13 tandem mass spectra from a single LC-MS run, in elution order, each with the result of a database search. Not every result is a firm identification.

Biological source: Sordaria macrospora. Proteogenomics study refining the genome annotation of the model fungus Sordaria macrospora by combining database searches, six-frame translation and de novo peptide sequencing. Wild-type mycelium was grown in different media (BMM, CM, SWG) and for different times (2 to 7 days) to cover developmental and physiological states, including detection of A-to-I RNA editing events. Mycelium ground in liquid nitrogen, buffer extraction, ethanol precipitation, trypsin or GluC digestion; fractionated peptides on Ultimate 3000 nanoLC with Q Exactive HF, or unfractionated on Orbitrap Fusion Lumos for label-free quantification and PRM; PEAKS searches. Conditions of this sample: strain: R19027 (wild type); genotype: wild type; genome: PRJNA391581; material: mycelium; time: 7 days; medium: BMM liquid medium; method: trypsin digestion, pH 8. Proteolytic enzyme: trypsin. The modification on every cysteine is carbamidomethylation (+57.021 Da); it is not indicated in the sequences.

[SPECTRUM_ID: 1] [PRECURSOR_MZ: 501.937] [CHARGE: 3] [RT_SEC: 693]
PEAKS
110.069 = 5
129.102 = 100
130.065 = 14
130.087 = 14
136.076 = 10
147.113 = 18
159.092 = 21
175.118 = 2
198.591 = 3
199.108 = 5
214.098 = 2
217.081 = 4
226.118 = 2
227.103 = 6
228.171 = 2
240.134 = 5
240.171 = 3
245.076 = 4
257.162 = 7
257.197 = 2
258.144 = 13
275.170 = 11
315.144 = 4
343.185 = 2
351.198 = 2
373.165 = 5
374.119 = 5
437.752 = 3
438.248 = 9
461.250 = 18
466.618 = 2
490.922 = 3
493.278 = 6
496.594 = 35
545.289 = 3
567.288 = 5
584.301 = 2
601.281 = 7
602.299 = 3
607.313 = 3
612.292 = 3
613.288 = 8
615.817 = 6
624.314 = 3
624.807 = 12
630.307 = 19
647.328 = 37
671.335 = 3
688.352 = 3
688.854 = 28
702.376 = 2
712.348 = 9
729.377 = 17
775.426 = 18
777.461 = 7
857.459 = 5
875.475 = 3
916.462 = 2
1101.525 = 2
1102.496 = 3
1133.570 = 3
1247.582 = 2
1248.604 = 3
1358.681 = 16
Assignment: unidentified

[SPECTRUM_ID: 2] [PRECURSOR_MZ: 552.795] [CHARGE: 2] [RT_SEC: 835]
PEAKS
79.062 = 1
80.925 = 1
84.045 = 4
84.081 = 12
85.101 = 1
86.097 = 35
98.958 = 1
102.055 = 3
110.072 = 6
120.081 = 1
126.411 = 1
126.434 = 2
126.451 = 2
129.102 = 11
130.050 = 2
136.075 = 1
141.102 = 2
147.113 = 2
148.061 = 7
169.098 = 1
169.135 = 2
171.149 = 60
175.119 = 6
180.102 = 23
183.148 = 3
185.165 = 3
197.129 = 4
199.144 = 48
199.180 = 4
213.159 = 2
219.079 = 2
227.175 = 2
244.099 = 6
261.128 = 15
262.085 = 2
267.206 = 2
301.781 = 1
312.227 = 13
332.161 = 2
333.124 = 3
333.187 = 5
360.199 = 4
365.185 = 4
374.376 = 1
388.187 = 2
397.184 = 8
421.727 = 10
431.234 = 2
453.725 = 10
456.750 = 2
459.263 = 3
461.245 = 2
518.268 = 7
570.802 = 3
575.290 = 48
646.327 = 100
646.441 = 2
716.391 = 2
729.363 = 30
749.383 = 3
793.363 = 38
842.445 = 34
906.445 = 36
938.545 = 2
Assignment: VVLM[+15.9949]AGGQGTR
How sure: 0.99
Modified residues: oxidation on M4; Calculated mass: 1103.5757 Da; Cleavages seen: 8 of 10; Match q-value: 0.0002; Organism: Sordaria macrospora
Annotation:
y7 646.327
a2 171.149
y6 575.290
b2 199.144
y8 793.363
y9 906.445
L/I immonium 86.097
y9-CH4SO 842.445
y8-CH4SO 729.363
int. LM[+15.9949] 261.128
b3 312.227
y9-CH4SO++ 421.727
y9++ 453.725
y8++ 397.184
y5 518.268
y1 175.119
y3 333.187
Q-NH3 immonium 84.045
y8-CH4SO++ 365.185
int. VL-CO 185.165
b4 459.263
int. M[+15.9949]AGG 333.124
int. LM[+15.9949]A 332.161
int. VL 213.159
int. M[+15.9949]A 219.079
y4 461.245
int. VLM[+15.9949]A 431.234

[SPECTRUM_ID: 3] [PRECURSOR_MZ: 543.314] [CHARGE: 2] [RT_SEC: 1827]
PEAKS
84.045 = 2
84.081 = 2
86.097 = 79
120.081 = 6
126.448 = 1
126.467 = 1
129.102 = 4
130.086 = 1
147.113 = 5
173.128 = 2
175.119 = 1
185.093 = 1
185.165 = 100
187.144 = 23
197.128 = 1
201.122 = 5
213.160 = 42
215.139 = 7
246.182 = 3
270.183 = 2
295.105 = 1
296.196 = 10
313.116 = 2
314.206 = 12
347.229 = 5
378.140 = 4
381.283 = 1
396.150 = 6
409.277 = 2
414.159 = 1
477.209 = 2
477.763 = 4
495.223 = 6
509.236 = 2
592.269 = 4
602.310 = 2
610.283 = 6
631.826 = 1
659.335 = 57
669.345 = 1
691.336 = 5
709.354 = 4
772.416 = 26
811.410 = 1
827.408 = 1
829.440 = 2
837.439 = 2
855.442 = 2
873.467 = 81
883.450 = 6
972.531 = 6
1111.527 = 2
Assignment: IVTLGD[-18.0106]GTTVK
How sure: 0.75
Competing matches: IVTLGDGT[-18.0106]TVK (0.15)
The fragments leave the site open.
Organism: Sordaria macrospora
Annotation for the first candidate:
a2 185.165
y9 873.467
L/I immonium 86.097
y7 659.335
b2 213.160
y8 772.416
int. TL-CO 187.144
b3 314.206
b3-H2O 296.196
int. TL 215.139
y10 972.531
y1 147.113
y3 347.229
int. VT 201.122
y1-H2O 129.102
y10-H2O++ 477.763
y2 246.182
y6 602.310
int. VT-CO 173.128
K-NH3 immonium 84.081
int. GD[-18.0106]GT 313.116
b4-H2O 409.277
int. TL-H2O 197.128
y1-NH3 130.086

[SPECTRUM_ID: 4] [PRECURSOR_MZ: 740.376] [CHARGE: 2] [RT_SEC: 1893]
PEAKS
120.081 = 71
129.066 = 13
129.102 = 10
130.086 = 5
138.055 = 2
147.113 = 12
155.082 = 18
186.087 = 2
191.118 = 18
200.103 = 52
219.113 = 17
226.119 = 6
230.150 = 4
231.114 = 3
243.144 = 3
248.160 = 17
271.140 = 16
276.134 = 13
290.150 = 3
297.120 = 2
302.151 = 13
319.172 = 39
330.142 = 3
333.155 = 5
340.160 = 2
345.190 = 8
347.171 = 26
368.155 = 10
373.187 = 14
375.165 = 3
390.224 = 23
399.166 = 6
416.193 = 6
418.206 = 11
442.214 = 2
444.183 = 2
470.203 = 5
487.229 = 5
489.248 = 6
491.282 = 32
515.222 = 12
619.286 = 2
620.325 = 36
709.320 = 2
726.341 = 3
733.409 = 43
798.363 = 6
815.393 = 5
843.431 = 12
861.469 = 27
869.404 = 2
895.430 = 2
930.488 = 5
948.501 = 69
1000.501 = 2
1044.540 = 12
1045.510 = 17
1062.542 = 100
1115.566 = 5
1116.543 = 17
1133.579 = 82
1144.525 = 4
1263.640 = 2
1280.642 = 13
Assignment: AGAFANSQLETAATK
How sure: 0.99
Modified residues: none; Calculated mass: 1478.7365 Da; Cleavages seen: 11 of 14; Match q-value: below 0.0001; Organism: Sordaria macrospora
Annotation:
y10 1062.542
y11 1133.579
F immonium 120.081
y9 948.501
b3 200.103
y7 733.409
y6 620.325
y5 491.282
y8 861.469
b4 347.171
int. AF-CO 191.118
y10-NH3 1045.510
y2 248.160
int. AF 219.113
y11-NH3 1116.543
b2 129.066
y12 1280.642
int. GAF 276.134
y1 147.113
y10-H2O 1044.540
b6-NH3 515.222
b5 418.206
y1-H2O 129.102
y11-H2O 1115.566
y9-H2O 930.488
int. FAN 333.155
y1-NH3 130.086
b12-NH3 1144.525
y2-H2O 230.150
int. AFA 290.150
int. NSQ 330.142
b7 619.286
int. AN 186.087

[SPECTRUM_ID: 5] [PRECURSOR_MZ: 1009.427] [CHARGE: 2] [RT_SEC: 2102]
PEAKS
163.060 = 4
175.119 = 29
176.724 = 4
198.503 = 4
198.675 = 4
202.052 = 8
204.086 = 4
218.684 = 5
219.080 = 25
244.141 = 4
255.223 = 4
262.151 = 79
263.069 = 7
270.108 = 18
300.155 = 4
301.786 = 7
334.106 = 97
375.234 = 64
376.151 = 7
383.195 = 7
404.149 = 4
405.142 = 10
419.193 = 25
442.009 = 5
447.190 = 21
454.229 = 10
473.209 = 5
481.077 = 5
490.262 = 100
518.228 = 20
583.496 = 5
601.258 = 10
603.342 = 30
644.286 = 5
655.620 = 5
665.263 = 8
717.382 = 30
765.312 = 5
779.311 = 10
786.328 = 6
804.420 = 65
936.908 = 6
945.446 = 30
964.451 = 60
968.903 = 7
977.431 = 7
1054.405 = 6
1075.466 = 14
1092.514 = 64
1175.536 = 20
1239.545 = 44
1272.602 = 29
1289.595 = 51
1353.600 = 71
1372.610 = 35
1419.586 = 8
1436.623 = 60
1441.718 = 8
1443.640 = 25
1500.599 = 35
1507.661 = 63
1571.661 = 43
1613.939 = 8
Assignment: AM[+15.9949]DLAMNM[+31.9898]QCSNIDISR
How sure: 0.60
Competing matches: AM[+15.9949]DLAM[+31.9898]NMQCSNIDISR (0.25)
The fragments leave the site open.
Organism: Sordaria macrospora
Annotation for the first candidate:
y4 490.262
b3 334.106
y2 262.151
y7 804.420
y3 375.234
y9 1092.514
y8 964.451
y13 1571.661
y5 603.342
y6 717.382
y1 175.119
b2 219.080
a4 419.193
b4 447.190
b5 518.228
b3-CH4SO 270.108
b5-CH4SO 454.229
int. M[+15.9949]DL 376.151
int. M[+15.9949]D 263.069
p-CH4SO++ 977.431
b4-CH4SO 383.195
b9 1054.405
y13++ 786.328
int. DLA 300.155
y2-H2O 244.141

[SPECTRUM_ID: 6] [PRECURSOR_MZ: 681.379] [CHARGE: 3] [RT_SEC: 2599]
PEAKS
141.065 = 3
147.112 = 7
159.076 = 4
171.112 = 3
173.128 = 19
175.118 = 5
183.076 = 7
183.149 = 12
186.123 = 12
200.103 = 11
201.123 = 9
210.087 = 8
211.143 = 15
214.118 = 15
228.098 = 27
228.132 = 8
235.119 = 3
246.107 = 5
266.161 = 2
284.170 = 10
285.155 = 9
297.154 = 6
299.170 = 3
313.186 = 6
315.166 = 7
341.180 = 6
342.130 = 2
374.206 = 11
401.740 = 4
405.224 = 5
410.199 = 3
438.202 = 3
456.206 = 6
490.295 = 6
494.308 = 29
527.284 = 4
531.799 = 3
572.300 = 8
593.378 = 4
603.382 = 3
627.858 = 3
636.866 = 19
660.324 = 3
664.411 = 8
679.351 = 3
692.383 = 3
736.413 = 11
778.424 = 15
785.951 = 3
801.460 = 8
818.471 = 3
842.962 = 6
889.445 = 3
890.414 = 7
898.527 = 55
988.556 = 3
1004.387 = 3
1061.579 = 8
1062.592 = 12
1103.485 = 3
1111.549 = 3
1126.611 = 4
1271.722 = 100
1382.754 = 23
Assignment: ASSLNVAQPIYPHAVPLHK
How sure: 0.99
Modified residues: none; Calculated mass: 2041.1109 Da; Cleavages seen: 12 of 18; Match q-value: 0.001; Organism: Sordaria macrospora
Annotation:
y11 1271.722
y8 898.527
y4 494.308
b3-H2O 228.098
y12-NH3 1382.754
int. SL-CO 173.128
int. PI 211.143
int. NV 214.118
int. NV-CO 186.123
int. PI-CO 183.149
int. PIY 374.206
int. AQ 200.103
y2 284.170
int. SL 201.123
int. NVA 285.155
y9 1061.579
int. LN 228.132
b6 572.300
y7 801.460
y6 664.411
y1 147.112
int. SLN 315.166
b4-H2O 341.180
int. AQP 297.154
b5-NH3 456.206
int. PHAV 405.224
b3 246.107
y5 593.378
b2 159.076
int. PIYPHA 679.351
int. PH 235.119
y11-NH3++ 627.858
int. VAQ 299.170
int. VA 171.112
b2-H2O 141.065
y2-H2O 266.161

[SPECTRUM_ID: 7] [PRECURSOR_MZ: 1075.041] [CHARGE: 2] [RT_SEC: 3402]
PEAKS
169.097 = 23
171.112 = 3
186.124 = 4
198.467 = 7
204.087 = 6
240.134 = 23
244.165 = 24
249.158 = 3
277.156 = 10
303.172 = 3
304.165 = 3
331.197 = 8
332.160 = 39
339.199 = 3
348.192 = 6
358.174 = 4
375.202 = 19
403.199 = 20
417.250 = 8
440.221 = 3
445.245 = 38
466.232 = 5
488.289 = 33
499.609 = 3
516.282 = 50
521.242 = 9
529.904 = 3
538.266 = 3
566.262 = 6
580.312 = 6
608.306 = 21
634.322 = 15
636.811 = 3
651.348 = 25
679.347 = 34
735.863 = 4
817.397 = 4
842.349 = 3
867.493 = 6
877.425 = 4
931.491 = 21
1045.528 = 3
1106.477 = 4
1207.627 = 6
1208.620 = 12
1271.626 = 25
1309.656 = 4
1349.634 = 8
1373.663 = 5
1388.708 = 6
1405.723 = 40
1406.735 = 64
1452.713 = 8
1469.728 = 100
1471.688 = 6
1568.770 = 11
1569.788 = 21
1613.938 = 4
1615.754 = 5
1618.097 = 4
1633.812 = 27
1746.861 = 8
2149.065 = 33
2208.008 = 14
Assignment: APAYLYPTPENPM[+15.9949]GTVVSPK via the M+1 peak
How sure: 0.98
Modified residues: oxidation on M13; Calculated mass: 2147.0609 Da; Cleavages seen: 10 of 19; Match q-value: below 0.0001; Organism: Sordaria macrospora
Annotation:
y14 1469.728
y14-CH4SO iso1 1406.735
b5 516.282
y14-CH4SO 1405.723
int. PAY 332.160
int. PAYL 445.245
b6 679.347
a5 488.289
a6 651.348
y12 1271.626
y2 244.165
b2 169.097
b3 240.134
int. PAYLY 608.306
y9 931.491
b4 403.199
a4 375.202
y14-NH3 1452.713
y3 331.197
y9-CH4SO 867.493
int. AYL 348.192
y12-CH4SO 1207.627
y15-NH3 1615.754
y10 1045.528
int. YLY 440.221

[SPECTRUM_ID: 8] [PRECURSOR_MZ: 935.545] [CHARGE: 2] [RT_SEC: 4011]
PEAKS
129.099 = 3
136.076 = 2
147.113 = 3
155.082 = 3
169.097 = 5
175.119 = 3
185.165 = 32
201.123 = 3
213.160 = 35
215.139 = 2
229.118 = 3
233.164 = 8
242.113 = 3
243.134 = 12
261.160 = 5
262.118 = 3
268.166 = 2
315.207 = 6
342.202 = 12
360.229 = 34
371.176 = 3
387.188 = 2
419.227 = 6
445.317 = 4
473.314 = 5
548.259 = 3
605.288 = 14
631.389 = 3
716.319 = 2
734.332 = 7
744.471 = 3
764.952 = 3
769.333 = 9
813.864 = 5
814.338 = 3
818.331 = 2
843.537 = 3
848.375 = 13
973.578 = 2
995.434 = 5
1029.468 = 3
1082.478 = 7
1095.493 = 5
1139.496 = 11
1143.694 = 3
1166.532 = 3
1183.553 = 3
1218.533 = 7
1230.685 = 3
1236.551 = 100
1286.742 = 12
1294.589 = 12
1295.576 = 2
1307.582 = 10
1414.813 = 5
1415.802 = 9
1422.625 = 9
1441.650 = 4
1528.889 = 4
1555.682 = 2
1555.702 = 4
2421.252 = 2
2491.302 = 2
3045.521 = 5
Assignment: IEVIQGSGLEVLSQLRK via the M+1 peak
How sure: 0.90
Modified residues: none; Calculated mass: 1868.0731 Da; Cleavages seen: 8 of 16; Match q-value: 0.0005; Organism: Sordaria macrospora
Annotation:
b3 342.202
b2 243.134
y12 1286.742
y13 1414.813
y7 843.537
y1 147.113
y5 631.389
y6 744.471
a2 215.139

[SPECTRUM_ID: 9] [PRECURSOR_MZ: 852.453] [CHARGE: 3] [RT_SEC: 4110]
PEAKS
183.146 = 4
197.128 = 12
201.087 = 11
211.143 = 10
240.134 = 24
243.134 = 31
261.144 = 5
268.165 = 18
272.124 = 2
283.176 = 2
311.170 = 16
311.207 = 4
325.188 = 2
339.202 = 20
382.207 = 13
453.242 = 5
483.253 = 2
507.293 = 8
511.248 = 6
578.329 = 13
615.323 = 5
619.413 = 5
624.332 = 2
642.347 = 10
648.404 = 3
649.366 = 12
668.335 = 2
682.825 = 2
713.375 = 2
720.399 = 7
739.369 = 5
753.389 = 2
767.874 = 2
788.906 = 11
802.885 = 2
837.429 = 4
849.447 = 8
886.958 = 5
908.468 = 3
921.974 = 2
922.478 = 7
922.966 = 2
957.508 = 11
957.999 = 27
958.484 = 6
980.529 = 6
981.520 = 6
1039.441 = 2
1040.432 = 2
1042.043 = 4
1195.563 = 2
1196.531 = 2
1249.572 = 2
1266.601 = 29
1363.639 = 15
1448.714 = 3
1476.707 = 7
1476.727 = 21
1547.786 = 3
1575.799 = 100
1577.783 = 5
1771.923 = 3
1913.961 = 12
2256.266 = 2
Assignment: VKGDLGHETEEAPLVPVAAPAAAAEL
How sure: 0.90
Modified residues: none; Calculated mass: 2554.3279 Da; Cleavages seen: 9 of 25; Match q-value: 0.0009; Organism: Sordaria macrospora
Annotation:
b15 1575.799
y2-H2O 243.134
b12 1266.601
int. AAP 240.134
b14 1476.727
int. PVAA 339.202
b3-NH3 268.165
int. AAPA 311.170
b13 1363.639
b4-H2O 382.207
b19 1913.961
int. VP 197.128
int. EA 201.087
b19++ 957.508
b2-NH3 211.143
y7 642.347
int. PVAAPA 507.293
int. PAAAAE 511.248
y11 980.529
y2 261.144
b17 1771.923
b12-NH3 1249.572
y7-H2O 624.332
y8 713.375
b18++ 921.974
int. AAE 272.124
b11 1195.563

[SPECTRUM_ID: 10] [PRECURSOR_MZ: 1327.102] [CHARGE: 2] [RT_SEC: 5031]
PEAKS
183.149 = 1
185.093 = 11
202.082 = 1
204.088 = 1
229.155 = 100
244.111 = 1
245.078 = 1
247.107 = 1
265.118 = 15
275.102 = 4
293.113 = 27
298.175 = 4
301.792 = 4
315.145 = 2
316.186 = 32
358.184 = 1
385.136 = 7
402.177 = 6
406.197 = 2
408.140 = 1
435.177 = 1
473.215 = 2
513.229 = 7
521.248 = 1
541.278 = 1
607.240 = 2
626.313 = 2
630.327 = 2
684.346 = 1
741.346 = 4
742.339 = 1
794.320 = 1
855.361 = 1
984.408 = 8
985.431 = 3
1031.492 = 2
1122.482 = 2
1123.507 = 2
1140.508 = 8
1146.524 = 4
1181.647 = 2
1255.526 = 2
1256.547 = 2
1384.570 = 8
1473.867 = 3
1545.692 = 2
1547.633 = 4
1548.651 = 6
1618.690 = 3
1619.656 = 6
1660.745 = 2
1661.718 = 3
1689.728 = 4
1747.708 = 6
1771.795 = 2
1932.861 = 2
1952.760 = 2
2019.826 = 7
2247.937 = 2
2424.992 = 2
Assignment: EYIPDGDKLDNEGVDEYAAGWSPL
How sure: 0.90
Modified residues: none; Calculated mass: 2652.1868 Da; Cleavages seen: 9 of 23; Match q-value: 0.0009
Annotation:
y2 229.155
y3 316.186
b2 293.113
a2 265.118
int. SP 185.093
int. PDGD 385.136
int. PDGDK 513.229
int. AGWS 402.177
b2-H2O 275.102
b10 1146.524
y3-H2O 298.175
b3 406.197
b16-H2O 1771.795
y6 630.327
int. PDGDKL 626.313
b15 1660.745
b9 1031.492
b14 1545.692
int. AGW 315.145
int. DEY 408.140
y5-H2O 541.278
int. DE 245.078

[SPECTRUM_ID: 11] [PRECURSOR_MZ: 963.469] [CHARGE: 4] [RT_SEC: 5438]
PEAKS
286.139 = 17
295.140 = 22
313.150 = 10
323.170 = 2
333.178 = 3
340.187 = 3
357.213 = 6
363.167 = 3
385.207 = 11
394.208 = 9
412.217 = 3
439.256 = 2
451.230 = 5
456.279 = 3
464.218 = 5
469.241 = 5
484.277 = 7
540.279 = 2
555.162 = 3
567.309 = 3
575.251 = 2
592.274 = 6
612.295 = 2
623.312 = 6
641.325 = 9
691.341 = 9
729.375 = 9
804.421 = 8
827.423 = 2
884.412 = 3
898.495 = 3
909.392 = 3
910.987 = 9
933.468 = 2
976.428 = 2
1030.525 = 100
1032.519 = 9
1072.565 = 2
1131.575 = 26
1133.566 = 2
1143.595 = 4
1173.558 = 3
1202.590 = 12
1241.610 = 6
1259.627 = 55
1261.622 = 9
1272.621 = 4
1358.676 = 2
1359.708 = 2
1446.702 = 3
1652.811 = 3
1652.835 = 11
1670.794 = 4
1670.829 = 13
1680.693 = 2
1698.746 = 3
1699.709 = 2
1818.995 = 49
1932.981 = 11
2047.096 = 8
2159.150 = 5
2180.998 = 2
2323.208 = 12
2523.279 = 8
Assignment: STDPGIAAGFITACDGLN[+0.9840]RTLEDLVQEASTIANGQSR via the M+1 peak
How sure: 0.45
Competing matches: STDPGIAAGFITACDGLNRTLEDLVQEASTIANGQSR via the M+2 peak (0.15)
A deamidated peptide is hard to tell from a heavier isotope of the unmodified one.
Annotation for the first candidate:
b11 1030.525
b12 1131.575
int. DGL 286.139
b13 1202.590
y12 1261.622
y11 1133.566
y9 933.468

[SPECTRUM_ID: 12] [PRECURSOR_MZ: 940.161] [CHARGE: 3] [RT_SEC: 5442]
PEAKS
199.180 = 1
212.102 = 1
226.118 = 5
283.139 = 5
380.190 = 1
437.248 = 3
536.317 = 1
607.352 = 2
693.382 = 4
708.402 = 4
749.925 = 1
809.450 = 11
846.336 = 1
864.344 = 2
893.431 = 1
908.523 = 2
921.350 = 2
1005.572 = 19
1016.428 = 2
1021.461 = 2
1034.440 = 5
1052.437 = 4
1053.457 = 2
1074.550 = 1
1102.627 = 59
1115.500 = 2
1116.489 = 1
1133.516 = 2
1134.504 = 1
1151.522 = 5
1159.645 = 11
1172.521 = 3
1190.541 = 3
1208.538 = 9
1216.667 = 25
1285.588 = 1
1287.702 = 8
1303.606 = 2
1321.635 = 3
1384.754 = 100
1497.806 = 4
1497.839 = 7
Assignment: STTGEDQYGLVGILPAGGPPVTTAVYVR
How sure: 0.99
Modified residues: none; Calculated mass: 2817.4549 Da; Cleavages seen: 15 of 27; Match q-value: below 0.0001; Organism: Sordaria macrospora
Annotation:
y14 1384.754
y10 1102.627
y12 1216.667
y9 1005.572
y11 1159.645
y7 809.450
b12 1208.538
y13 1287.702
y15 1497.839
int. PAGG 283.139
b11 1151.522
b10-H2O 1034.440
int. PAG 226.118
y6 708.402
b12-H2O 1190.541
y3 437.248
b13 1321.635
b8-H2O 864.344
y8 908.523
y5 607.352
b11-H2O 1133.516
b13-H2O 1303.606
b9-H2O 921.350
b11-NH3 1134.504
y4 536.317
int. GGP 212.102
int. PAGGP 380.190

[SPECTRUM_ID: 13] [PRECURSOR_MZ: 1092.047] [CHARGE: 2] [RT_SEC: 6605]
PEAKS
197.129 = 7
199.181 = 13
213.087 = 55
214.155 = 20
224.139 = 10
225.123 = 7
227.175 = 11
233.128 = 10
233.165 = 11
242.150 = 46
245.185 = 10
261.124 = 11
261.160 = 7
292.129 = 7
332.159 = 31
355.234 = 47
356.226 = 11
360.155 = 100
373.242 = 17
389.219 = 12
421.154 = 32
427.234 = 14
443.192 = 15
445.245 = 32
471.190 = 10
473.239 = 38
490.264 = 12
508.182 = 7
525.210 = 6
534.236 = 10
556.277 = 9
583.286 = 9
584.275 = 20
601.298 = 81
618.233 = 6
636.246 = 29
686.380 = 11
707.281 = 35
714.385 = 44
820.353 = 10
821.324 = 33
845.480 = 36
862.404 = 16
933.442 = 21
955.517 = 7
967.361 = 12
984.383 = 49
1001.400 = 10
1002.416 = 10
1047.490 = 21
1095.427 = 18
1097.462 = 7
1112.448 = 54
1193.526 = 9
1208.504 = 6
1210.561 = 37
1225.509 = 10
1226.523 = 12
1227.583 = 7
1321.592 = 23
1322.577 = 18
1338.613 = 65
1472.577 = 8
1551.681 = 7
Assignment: ILPYCSQANYQPDFIQLL
How sure: 0.90
Modified residues: only the fixed ones; Calculated mass: 2182.0769 Da; Cleavages seen: 8 of 17; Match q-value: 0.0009; Organism: Sordaria macrospora
Annotation:
int. PDF 360.155
int. PDFIQ 601.298
b11 1338.613
y3-H2O 355.234
int. PDFIQL 714.385
int. PDFI 473.239
b10 1210.561
y7 845.480
int. PYCSQA 707.281
int. PYC 421.154
int. PYCSQ 636.246
b11-NH3 1321.592
b9 1047.490
b8 933.442
y3 373.242
b7 862.404
a2 199.181
int. FIQ 389.219
b2 227.175
y2 245.185
int. LPYC 534.236
b10-NH3 1193.526
int. PYCS 508.182
y8-H2O 955.517